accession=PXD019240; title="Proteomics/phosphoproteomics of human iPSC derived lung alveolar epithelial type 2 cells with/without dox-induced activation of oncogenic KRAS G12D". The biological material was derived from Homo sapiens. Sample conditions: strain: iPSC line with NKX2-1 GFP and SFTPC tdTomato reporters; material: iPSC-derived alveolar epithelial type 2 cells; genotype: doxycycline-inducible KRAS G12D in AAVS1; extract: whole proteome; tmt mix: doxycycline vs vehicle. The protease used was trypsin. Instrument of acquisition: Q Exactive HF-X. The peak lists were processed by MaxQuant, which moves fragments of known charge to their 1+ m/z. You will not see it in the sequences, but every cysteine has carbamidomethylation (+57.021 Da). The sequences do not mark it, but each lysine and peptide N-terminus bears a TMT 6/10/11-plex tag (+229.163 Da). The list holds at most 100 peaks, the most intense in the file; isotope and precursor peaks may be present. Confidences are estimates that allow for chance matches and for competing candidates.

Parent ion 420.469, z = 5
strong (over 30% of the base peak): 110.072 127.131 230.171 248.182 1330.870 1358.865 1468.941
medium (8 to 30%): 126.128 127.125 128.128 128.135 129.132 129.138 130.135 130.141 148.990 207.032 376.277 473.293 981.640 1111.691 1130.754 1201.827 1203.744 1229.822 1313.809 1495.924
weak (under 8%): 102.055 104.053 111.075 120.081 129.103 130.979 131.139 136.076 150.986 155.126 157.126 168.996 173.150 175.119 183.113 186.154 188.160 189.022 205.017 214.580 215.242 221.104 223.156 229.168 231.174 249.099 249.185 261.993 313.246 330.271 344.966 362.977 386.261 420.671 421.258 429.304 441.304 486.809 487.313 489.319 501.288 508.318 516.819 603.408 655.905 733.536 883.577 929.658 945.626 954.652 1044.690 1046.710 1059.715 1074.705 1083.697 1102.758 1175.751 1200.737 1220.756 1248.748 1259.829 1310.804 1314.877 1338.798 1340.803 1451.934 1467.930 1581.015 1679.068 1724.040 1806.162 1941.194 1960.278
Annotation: 376.277 (y1 +K) | 603.408 (y3 +NI) | 1358.865 (b6) | 1495.924 (b7 +H) | 1330.870 (a6) | 1467.930 (a7) | 102.055 (E immonium) | 110.072 (H immonium) | 230.171 (cleaved tag) | 126.128 (reporter) | 127.125 (reporter) | 127.131 (reporter) | 128.128 (reporter) | 128.135 (reporter) | 129.132 (reporter) | 129.138 (reporter) | 130.135 (reporter) | 130.141 (reporter) | 131.139 (reporter) | 111.075 (H immonium M+1) | 231.174 (cleaved tag M+1)
Best match: GKDKELHNIK
How sure: 80%
Could also be: another sequence or form (20%)
Precursor neutral mass: 2097.309 Da